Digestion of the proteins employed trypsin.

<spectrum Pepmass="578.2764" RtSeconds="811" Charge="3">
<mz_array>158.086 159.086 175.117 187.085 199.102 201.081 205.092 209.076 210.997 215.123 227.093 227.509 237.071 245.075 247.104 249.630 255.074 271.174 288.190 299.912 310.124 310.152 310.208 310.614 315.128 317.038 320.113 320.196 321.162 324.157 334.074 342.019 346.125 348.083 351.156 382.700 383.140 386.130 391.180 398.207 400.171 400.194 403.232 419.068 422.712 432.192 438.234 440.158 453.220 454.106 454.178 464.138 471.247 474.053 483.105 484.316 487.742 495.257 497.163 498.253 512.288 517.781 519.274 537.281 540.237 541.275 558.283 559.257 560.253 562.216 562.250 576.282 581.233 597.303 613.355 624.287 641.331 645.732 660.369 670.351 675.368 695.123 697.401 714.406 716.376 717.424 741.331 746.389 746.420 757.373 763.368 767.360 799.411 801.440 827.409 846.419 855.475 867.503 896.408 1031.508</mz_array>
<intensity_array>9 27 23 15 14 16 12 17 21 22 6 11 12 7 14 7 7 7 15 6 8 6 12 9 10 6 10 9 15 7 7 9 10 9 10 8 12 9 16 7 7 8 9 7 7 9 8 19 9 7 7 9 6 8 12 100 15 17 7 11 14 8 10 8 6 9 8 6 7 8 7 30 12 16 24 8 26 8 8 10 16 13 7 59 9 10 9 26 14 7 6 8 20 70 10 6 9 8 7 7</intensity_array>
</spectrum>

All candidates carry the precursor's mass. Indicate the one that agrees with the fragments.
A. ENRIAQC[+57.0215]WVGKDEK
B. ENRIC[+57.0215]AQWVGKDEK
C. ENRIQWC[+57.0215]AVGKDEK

The peptide is ENRIQWC[+57.0215]AVGKDEK (C). b and y ions matched to peaks: 5 for A, 6 for B and 9 for C.

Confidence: high
Interpreted peaks:
391.180 y(3)
519.274 y(4)
576.282 y(5)
675.368 y(6)
746.389 y(7)
400.194 b(3)
641.331 b(5)
321.162 b(5)^2
827.409 b(6)
187.085 y(3)-H2O^2
558.283 y(5)-H2O
559.257 y(5)-NH3
495.257 b(4)-H2O
624.287 b(5)-NH3
799.411 a(6)